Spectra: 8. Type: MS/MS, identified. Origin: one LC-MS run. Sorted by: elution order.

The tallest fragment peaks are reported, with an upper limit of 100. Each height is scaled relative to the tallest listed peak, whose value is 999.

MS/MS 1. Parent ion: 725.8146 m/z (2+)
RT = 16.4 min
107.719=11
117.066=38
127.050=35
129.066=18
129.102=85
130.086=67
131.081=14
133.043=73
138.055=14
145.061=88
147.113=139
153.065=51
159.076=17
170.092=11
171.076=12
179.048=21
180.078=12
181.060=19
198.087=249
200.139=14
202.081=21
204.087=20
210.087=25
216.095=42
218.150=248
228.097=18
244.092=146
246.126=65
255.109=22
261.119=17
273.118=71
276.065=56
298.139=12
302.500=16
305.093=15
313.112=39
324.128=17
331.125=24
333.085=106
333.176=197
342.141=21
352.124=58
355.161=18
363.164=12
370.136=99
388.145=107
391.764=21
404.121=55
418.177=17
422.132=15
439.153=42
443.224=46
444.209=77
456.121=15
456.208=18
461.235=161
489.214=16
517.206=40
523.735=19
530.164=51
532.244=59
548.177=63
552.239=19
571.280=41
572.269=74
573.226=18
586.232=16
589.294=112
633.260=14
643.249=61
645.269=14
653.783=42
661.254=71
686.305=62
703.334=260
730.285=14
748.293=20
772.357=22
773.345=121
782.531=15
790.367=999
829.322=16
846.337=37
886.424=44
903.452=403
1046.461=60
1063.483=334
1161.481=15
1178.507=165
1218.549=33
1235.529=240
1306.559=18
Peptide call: GSAGDC(cam)LSNQQDAK (prob. 99%)
PTMs: carbamidomethylation on C6
Peak identities: 147.113 y1 | 218.150 y2 | 333.176 y3 | 461.235 y4 | 589.294 y5 | 703.334 y6 | 790.367 y7 | 903.452 y8 | 1063.483 y9 | 532.244 y9^2 | 1178.507 y10 | 1235.529 y11 | 1306.559 y12 | 653.783 y12^2 | 145.061 b2 | 216.095 b3 | 273.118 b4 | 388.145 b5 | 548.177 b6 | 661.254 b7 | 748.293 b8 | 129.102 y1-H2O | 130.086 y1-NH3 | 200.139 y2-H2O | 443.224 y4-H2O | 444.209 y4-NH3 | 571.280 y5-H2O | 572.269 y5-NH3 | 686.305 y6-NH3 | 772.357 y7-H2O | 773.345 y7-NH3 | 886.424 y8-NH3 | 1046.461 y9-NH3 | 523.735 y9-NH3^2 | 1161.481 y10-NH3 | 645.269 y12-NH3^2 | 127.050 b2-H2O | 198.087 b3-H2O | 255.109 b4-H2O | 370.136 b5-H2O | 530.164 b6-H2O | 643.249 b7-H2O | 730.285 b8-H2O | 117.066 a2 | 633.260 a7 | 129.066 internal-AG | 131.081 internal-SA-CO | 159.076 internal-SA | 202.081 internal-SN | 244.092 internal-QD | 276.065 internal-DC(cam) | 331.125 internal-SAGD | 333.085 internal-GDC(cam) | 404.121 internal-AGDC(cam) | 133.043 imm(C(cam))

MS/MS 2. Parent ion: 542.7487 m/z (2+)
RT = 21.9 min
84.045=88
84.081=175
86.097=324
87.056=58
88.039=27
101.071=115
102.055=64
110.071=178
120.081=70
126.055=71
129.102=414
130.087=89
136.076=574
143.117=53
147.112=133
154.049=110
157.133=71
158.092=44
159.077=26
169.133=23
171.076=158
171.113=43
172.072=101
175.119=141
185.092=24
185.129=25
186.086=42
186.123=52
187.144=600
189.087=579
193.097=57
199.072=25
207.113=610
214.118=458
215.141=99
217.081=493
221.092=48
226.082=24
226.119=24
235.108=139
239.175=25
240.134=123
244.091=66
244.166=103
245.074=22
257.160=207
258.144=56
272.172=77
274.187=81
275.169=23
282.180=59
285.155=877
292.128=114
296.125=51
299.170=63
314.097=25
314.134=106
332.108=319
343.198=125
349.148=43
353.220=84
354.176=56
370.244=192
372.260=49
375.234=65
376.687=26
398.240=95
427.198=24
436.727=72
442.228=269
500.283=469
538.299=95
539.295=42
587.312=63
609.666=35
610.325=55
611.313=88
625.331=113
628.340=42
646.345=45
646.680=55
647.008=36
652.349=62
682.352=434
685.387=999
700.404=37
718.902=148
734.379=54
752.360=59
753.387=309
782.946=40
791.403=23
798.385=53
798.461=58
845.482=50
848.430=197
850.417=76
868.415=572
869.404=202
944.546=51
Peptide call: SEDAGSYTVR (prob. 99%)
PTMs: none
Peak identities: 175.119 y1 | 274.187 y2 | 375.234 y3 | 538.299 y4 | 625.331 y5 | 682.352 y6 | 753.387 y7 | 868.415 y8 | 217.081 b2 | 332.108 b3 | 158.092 y1-NH3 | 257.160 y2-NH3 | 199.072 b2-H2O | 314.097 b3-H2O | 189.087 a2 | 244.091 internal-DAG | 84.045 imm(E-H2O) | 88.039 imm(D) | 102.055 imm(E) | 136.076 imm(Y)
Probably co-isolated: GGVAIPSEKPK (2+), giving 147.112 y1 | 214.118 b3 | 244.166 y2 | 285.155 b4 | 372.260 y3 | 398.240 b5 | 685.387 y6

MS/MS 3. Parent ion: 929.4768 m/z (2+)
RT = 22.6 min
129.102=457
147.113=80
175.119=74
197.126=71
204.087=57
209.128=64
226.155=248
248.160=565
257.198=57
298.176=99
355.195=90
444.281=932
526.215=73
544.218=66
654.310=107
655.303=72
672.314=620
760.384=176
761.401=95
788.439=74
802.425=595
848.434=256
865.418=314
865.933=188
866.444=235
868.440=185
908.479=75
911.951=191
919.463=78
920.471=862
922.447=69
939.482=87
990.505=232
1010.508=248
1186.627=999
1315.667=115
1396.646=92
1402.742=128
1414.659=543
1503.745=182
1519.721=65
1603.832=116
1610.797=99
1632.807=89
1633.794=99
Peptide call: KPETSEPVAASTSEPVTK (prob. 99%)
PTMs: none; From protein: Uncharacterized protein (100123908, A0A7M7QZR4)
Peak identities: 147.113 y1 | 248.160 y2 | 444.281 y4 | 761.401 y7 | 848.434 y8 | 919.463 y9 | 990.505 y10 | 1186.627 y12 | 1315.667 y13 | 1503.745 y15 | 1632.807 y16 | 865.418 y17^2 | 226.155 b2 | 355.195 b3 | 672.314 b6 | 868.440 b8 | 939.482 b9 | 1010.508 b10 | 1414.659 b14 | 1610.797 b16 | 129.102 y1-H2O | 209.128 b2-NH3 | 654.310 b6-H2O | 655.303 b6-NH3 | 922.447 b9-NH3 | 1396.646 b14-H2O | 920.471 prec-H2O^2 | 197.126 internal-PV | 298.176 internal-PVT

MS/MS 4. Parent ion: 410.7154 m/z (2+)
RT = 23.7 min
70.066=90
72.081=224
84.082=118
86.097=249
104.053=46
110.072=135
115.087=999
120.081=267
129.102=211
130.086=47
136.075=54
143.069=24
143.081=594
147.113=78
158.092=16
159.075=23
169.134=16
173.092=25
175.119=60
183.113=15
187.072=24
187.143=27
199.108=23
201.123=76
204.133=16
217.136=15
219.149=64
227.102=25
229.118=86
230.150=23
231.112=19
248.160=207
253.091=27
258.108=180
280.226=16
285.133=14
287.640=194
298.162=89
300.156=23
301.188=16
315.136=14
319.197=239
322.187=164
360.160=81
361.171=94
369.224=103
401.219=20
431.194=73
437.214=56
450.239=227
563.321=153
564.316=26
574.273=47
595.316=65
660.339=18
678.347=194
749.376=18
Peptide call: AADLMATK (prob. 99%)
PTMs: none; From protein: Multifunctional fusion protein (A0A7M7LJ07)
Peak identities: 147.113 y1 | 248.160 y2 | 319.197 y3 | 450.239 y4 | 563.321 y5 | 678.347 y6 | 143.081 b2 | 258.108 b3 | 129.102 y1-H2O | 130.086 y1-NH3 | 230.150 y2-H2O | 301.188 y3-H2O | 660.339 y6-H2O | 115.087 a2 | 159.075 internal-AD-CO | 173.092 internal-AT | 187.072 internal-AD | 201.123 internal-DL-CO | 229.118 internal-DL | 300.156 internal-ADL | 360.160 internal-DLM | 431.194 internal-ADLM | 84.082 imm(K-NH3) | 86.097 imm(L/I) | 104.053 imm(M)

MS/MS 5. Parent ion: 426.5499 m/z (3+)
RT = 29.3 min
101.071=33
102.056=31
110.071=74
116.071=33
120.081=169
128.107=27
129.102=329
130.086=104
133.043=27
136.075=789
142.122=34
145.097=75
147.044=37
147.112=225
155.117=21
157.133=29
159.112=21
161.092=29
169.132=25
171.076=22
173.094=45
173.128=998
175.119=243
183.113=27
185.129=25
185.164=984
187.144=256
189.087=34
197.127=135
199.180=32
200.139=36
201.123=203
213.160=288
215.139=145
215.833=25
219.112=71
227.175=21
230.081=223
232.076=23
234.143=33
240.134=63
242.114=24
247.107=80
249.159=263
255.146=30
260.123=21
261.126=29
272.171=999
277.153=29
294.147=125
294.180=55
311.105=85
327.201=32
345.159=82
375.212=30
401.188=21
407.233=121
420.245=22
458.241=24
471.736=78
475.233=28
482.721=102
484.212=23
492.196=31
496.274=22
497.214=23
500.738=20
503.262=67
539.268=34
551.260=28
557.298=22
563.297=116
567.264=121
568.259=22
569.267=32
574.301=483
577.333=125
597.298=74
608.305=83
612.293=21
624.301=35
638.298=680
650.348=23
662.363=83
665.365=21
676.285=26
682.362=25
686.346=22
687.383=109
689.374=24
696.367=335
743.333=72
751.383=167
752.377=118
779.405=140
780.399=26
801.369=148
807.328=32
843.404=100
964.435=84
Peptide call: SILYDEHSVSK (prob. 99%)
PTMs: none; From protein: Proteasome subunit alpha type (100115262, A0A7M7G9N9)
Peak identities: 147.112 y1 | 234.143 y2 | 420.245 y4 | 557.298 y5 | 686.346 y6 | 801.369 y7 | 401.188 y7^2 | 964.435 y8 | 482.721 y8^2 | 539.268 y9^2 | 201.123 b2 | 129.102 y1-H2O | 130.086 y1-NH3 | 183.113 b2-H2O | 173.128 a2 | 102.056 imm(E) | 110.071 imm(H) | 136.075 imm(Y)

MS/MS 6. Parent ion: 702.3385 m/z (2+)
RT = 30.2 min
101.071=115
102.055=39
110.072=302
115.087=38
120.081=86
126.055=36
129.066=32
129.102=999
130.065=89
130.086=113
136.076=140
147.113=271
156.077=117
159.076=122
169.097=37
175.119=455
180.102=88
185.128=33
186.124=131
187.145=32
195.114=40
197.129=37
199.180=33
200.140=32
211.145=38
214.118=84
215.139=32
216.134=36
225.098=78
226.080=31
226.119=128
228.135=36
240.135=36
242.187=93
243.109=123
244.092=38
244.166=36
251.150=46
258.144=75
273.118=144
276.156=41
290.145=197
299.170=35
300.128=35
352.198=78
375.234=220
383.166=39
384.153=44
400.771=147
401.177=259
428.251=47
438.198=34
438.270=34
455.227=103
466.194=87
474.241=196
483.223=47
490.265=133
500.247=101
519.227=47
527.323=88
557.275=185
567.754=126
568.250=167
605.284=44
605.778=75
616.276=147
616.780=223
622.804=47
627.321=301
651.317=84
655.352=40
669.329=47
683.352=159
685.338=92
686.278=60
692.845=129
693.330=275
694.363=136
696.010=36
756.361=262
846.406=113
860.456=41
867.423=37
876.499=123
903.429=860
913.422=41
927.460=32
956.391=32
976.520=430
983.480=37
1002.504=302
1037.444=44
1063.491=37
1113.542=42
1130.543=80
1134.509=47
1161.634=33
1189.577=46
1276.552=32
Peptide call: TGNQVFEHDSLR as its M+1 isotope (prob. 90%)
PTMs: none
Peak identities: 175.119 y1 | 375.234 y3 | 490.265 y4 | 627.321 y5 | 756.361 y6 | 903.429 y7 | 1002.504 y8 | 1130.543 y9 | 622.804 y10^2 | 651.317 y11^2 | 159.076 b2 | 273.118 b3 | 401.177 b4 | 500.247 b5 | 913.422 b8 | 1113.542 y9-NH3 | 557.275 y9-NH3^2 | 383.166 b4-H2O | 384.153 b4-NH3 | 483.223 b5-NH3 | 605.778 b11-H2O^2 | 693.330 prec-NH3^2 | 200.140 internal-QV-CO | 228.135 internal-QV | 243.109 internal-NQ | 300.128 internal-GNQ | 101.071 imm(Q) | 102.055 imm(E) | 110.072 imm(H) | 120.081 imm(F)

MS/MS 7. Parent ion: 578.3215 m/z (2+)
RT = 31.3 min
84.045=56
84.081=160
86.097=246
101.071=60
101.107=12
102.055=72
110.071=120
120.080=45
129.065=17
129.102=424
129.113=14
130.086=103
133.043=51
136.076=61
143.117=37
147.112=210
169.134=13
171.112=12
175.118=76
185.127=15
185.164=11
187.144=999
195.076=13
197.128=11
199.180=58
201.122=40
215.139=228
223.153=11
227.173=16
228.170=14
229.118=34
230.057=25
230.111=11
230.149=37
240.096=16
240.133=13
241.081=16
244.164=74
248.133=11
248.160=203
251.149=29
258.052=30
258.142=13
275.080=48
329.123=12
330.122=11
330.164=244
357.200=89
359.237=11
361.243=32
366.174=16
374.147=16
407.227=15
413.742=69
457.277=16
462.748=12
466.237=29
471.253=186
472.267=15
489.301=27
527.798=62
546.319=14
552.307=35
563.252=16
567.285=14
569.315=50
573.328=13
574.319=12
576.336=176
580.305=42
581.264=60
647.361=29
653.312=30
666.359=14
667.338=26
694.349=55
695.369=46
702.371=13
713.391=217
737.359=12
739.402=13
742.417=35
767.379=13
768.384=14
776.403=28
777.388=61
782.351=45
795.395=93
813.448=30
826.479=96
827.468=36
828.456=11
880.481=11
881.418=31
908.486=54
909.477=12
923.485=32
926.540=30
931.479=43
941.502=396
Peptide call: TIDLHSQITK (prob. 99%)
PTMs: none; From protein: Dolichyl-diphosphooligosaccharide--protein glycosyltransferase subunit 1 (100116460, A0A7M7J4Z7)
Peak identities: 147.112 y1 | 248.160 y2 | 361.243 y3 | 489.301 y4 | 576.336 y5 | 713.391 y6 | 357.200 y6^2 | 826.479 y7 | 413.742 y7^2 | 941.502 y8 | 471.253 y8^2 | 527.798 y9^2 | 215.139 b2 | 330.164 b3 | 580.305 b5 | 667.338 b6 | 795.395 b7 | 908.486 b8 | 129.102 y1-H2O | 130.086 y1-NH3 | 230.149 y2-H2O | 923.485 y8-H2O | 197.128 b2-H2O | 777.388 b7-H2O | 187.144 a2 | 880.481 a8 | 569.315 prec-H2O^2 | 201.122 internal-ID-CO | 223.153 internal-LH-CO | 229.118 internal-ID | 251.149 internal-LH | 366.174 internal-DLH | 466.237 internal-LHSQ | 84.045 imm(Q-NH3) | 84.081 imm(K-NH3) | 86.097 imm(L/I) | 101.071 imm(Q) | 101.107 imm(K) | 110.071 imm(H)

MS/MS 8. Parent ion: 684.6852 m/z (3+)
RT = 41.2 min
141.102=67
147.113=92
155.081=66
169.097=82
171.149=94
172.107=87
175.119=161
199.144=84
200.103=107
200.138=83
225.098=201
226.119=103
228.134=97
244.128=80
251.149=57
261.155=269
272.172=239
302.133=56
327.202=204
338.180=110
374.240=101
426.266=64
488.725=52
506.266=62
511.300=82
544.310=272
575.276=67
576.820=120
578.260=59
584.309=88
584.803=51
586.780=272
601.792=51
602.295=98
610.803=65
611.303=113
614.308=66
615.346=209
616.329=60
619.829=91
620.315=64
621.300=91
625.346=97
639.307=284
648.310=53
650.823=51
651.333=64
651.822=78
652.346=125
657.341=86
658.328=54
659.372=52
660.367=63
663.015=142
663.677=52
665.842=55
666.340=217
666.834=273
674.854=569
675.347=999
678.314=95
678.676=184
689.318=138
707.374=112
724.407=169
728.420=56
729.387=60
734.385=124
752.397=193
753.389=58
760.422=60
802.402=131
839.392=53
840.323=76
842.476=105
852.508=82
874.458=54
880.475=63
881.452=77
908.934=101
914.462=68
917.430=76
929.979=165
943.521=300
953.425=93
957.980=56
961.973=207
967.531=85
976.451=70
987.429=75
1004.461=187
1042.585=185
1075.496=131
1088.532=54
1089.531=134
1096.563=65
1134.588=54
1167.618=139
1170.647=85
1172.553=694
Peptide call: HSLSVDLKPASDLNSSEPR (prob. 99%)
PTMs: none
Peak identities: 175.119 y1 | 272.172 y2 | 575.276 y5 | 689.318 y6 | 802.402 y7 | 917.430 y8 | 1004.461 y9 | 1075.496 y10 | 1172.553 y11 | 586.780 y11^2 | 650.823 y12^2 | 707.374 y13^2 | 957.980 y18^2 | 225.098 b2 | 338.180 b3 | 639.307 b6 | 752.397 b7 | 987.429 y9-NH3 | 578.260 y11-NH3^2 | 506.266 b5-H2O | 621.300 b6-H2O | 734.385 b7-H2O | 678.676 prec-H2O^3 | 302.133 internal-SVD

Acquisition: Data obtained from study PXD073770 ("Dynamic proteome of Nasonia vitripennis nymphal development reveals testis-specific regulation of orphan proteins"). Organism(s): Nasonia vitripennis. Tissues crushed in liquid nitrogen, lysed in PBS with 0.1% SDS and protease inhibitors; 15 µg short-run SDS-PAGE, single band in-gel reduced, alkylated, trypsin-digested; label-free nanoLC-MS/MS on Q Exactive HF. The sample was digested using trypsin. Spectrometer: Q Exactive HF.